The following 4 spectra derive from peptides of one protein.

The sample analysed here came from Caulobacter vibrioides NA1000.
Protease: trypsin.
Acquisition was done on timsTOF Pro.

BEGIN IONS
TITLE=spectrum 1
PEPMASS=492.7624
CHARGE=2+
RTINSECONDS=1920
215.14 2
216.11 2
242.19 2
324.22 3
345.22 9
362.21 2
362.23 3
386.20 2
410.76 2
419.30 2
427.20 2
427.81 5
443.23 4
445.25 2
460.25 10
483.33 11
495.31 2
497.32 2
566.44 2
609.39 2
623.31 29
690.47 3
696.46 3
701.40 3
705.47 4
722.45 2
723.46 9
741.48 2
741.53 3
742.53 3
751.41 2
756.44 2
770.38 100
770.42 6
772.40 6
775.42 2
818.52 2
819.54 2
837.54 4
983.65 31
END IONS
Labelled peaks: 215.14 b2 | 345.22 y3 | 362.21 b3 | 443.23 y4-NH3 | 460.25 y4 | 623.31 y5 | 770.38 y6
Putative peptide: TIFYDVAR, 0.99

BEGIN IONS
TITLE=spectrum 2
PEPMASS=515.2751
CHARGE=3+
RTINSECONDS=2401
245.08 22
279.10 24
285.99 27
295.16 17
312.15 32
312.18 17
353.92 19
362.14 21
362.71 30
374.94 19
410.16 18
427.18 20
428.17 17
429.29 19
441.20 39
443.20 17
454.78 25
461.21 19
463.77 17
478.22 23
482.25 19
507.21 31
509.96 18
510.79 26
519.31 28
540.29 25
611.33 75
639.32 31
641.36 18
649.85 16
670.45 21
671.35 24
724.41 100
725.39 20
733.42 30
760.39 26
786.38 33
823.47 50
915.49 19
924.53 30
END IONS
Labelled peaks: 312.18 y2 | 362.71 y6^2 | 507.21 b4 | 510.79 y9-NH3^2 | 519.31 y9^2 | 540.29 y4 | 611.33 y5 | 724.41 y6 | 823.47 y7 | 915.49 b8-H2O | 924.53 y8
Putative peptide: VYDELTVLAIDHR, 0.99

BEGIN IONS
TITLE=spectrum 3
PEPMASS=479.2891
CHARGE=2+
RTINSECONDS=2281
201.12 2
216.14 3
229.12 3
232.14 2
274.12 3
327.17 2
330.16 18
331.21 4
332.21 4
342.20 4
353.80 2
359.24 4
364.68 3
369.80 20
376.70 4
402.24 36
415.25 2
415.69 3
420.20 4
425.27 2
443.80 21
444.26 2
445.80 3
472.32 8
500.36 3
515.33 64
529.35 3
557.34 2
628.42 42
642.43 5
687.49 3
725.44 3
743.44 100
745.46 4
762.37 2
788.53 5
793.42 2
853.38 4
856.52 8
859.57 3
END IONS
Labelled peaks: 201.12 int(LD-CO) | 229.12 int(LD) | 232.14 y2 | 330.16 b3 | 331.21 y3 | 402.24 y4 | 515.33 y5 | 628.42 y6 | 725.44 y7-H2O | 743.44 y7 | 856.52 y8
Putative peptide: TLDLIAVGR, 0.99

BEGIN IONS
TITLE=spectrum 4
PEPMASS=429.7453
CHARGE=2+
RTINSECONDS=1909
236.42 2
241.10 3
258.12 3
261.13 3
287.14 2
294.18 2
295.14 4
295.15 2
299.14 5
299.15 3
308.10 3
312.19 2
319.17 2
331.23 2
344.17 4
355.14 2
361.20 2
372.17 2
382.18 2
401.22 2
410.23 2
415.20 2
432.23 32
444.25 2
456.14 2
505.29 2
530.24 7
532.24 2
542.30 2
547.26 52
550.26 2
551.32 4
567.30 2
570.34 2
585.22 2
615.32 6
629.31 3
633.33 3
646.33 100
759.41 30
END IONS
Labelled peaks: 258.12 int(AW) | 344.17 y2-NH3 | 432.23 y3 | 530.24 y4-NH3 | 547.26 y4 | 646.33 y5 | 759.41 y6
Putative peptide: VLVDAWR, 0.99

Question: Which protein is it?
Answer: 5-dehydro-2-deoxygluconokinase IolC (iolC, A0A0H3C6B4).

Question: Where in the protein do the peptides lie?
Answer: TLDLIAVGR (7-15), VYDELTVLAIDHR (359-371), TIFYDVAR (597-604), VLVDAWR (626-632).

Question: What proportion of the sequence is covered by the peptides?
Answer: 37 of 642 amino acid residues (6%).